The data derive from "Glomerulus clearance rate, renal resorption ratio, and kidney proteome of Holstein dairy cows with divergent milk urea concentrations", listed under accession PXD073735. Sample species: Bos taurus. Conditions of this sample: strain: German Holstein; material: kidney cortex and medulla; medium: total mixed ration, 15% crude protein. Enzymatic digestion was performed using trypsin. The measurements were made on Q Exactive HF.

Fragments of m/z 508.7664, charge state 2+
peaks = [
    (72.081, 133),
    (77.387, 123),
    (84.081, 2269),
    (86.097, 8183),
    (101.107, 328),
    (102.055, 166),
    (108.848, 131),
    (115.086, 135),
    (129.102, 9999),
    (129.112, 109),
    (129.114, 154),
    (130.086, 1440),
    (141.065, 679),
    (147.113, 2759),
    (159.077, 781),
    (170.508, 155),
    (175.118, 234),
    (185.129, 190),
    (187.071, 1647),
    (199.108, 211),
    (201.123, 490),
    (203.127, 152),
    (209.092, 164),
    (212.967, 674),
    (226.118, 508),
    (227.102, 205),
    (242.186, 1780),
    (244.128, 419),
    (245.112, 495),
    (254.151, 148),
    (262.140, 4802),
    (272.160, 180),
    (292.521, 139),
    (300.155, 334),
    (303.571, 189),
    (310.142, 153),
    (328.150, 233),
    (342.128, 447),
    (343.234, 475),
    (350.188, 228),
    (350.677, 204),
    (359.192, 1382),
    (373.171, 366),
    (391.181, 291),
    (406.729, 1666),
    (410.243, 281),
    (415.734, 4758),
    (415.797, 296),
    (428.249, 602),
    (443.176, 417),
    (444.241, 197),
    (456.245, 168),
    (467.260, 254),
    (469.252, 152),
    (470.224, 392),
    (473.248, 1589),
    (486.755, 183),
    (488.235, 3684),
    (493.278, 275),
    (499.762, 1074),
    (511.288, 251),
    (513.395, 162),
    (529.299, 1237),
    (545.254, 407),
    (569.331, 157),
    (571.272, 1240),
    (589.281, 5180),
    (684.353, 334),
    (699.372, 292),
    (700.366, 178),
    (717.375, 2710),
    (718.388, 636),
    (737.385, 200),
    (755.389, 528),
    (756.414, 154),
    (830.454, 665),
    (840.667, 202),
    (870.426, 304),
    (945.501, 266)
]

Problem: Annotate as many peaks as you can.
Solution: y1-H2O at 129.102 | imm L/I at 86.097 | y5 at 589.281 | y2 at 262.140 | y7++ at 415.734 | y4 at 488.235 | y1 at 147.113 | y6 at 717.375 | imm K-NH3 at 84.081 | int IK at 242.186 | y7-H2O++ at 406.729 | b2 at 187.071 | y8++ at 473.248 | y1-NH3 at 130.086 | y6++ at 359.192 | y5-H2O at 571.272 | b5 at 529.299 | precursor-H2O++ at 499.762 | a2 at 159.077 | y7 at 830.454 | b4 at 428.249 | b7 at 755.389 | y2-NH3 at 245.112 | int IKT at 343.234 | int PED at 342.128 | y2-H2O at 244.128 | int TPED at 443.176 | y4-H2O at 470.224 | y3-H2O at 373.171 | b3 at 300.155 | imm K at 101.107 | b8 at 870.426 | y6-H2O at 699.372 | y3 at 391.181 | b4-H2O at 410.243 | b5-H2O at 511.288 | int TPE at 328.150 | y6-H2O++ at 350.188 | int TP at 199.108 | int PE at 227.102 | y6-NH3++ at 350.677 | b7-H2O at 737.385 | a3 at 272.160 | int KTPE at 456.245 | imm E at 102.055 | int PE-H2O at 209.092

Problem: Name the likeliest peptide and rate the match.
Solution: ADIKTPEDK, firm, 99%

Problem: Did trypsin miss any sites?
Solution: Number missed: 1, directly after K4.

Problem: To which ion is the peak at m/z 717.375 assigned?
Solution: The peak at m/z 717.375 is assigned to y6, which represents the last 6 residues (KTPEDK), charge 1+.

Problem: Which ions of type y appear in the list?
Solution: y1, y2, y3, y4, y5, y6, y7 and y8.